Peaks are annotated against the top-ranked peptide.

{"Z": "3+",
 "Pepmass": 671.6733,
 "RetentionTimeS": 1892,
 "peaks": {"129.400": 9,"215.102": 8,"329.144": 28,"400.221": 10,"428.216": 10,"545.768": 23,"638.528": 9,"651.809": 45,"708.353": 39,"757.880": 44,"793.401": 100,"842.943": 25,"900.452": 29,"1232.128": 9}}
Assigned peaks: {"internal VD": 215.102, "b4": 329.144, "a5": 400.221, "b5": 428.216, "y9++": 545.768, "y11++": 651.809, "y12++": 708.353, "y13++": 757.880, "y14++": 793.401, "y15++": 842.943, "y16++": 900.452}
Sequence: GGVDVAVIPDEMVAAERER [very likely, 90%]
Modifications: none | Monoisotopic mass: 2011.9997 Da | Error: -0.8 ppm | Intensity explained: 93% | Bond coverage: 7 of 18 | From protein: Class II aldolase/adducin family protein (CPZ25_015175, A0A4P9CCZ1) | Neutral mass: 2011.998 Da | Residues the ladder does not order: G1-V3, P9-D10, E11-R19

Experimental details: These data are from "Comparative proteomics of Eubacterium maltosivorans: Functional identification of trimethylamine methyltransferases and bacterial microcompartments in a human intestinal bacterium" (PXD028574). Species: Eubacterium maltosivorans. Recorded for this sample: material: cells; medium: basal medium with 2.5 g/L peptone and 2.5 g/L yeast extract; treatment: betaine; dose: 20 mM; time: late exponential phase. The peptides come from proteins digested with trypsin. Instrument and fragmentation method: Orbitrap Exploris 480, HCD.